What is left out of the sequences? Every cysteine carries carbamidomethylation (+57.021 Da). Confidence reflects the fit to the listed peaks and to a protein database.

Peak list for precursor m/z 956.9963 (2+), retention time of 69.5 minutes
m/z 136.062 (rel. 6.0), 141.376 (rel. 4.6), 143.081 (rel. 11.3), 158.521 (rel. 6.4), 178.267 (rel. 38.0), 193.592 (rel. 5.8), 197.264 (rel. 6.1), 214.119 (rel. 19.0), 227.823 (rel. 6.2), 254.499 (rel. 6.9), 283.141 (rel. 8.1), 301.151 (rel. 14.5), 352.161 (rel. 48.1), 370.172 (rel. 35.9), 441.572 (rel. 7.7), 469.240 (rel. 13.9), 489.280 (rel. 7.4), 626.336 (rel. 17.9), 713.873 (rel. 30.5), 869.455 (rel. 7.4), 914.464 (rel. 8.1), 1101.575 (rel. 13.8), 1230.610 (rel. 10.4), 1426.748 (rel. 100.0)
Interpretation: (carb)-VASSVPVENFTIHGGLSR
Estimated confidence: tentative, 40%
Peak annotations:
- b1, 143.081
- b2, 214.119
- b3-H2O, 283.141
- b3, 301.151
- b4-H2O, 370.172
- b5-H2O, 469.240
- y5, 489.280
- y6, 626.336
- y13++, 713.873
- y10, 1101.575
- y11, 1230.610
- y13, 1426.748

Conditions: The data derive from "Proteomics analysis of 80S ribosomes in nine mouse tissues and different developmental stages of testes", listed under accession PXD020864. The sample under study is from Mus musculus. Digestion was done with trypsin. Note that the data were acquired on Orbitrap Fusion Lumos with HCD fragmentation.